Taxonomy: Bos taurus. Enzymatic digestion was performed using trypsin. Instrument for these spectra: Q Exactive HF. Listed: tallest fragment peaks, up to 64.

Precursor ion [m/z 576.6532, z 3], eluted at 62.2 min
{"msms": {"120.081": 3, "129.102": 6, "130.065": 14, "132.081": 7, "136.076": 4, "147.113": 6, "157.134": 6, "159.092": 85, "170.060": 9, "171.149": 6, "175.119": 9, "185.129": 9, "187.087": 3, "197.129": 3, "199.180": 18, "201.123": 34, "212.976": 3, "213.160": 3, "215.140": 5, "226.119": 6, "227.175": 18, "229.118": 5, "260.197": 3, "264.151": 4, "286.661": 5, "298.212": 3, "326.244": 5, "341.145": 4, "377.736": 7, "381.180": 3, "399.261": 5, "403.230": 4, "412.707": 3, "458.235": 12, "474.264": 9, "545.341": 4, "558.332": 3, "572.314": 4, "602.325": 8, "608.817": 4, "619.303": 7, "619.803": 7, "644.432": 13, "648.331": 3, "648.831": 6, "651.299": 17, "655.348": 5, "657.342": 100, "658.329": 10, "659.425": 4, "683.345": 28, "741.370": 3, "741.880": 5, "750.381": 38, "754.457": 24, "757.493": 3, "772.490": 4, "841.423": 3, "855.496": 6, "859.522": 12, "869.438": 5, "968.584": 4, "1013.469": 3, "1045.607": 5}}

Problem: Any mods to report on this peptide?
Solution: No modification to report.

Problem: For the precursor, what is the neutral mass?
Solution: 1726.938 Da, which is the difference m/z − 1.00728 multiplied by 3.

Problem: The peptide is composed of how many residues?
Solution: Peptide length = 15 residues.

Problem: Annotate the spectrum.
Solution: 120.081: b2-NH3^2, 129.102: y1-H2O, 147.113: y1, 159.092: immonium W, 260.197: y2, 458.235: b4, 619.303: b11-NH3^2, 619.803: b11-NH3^2 13C, 644.432: y6, 655.348: a6, 683.345: b6, 772.490: y7, 859.522: y8, 869.438: b7, 1045.607: y9

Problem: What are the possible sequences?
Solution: VRDSPQWSQGLTLLK 99%
Another precursor seems to contribute: DIWPTRDEIQAVER, 3+, precursor 576.63. Ions: 175.119: y1, 229.118: b2, 403.230: y3, 474.264: y4, 602.325: y5, 1013.469: b8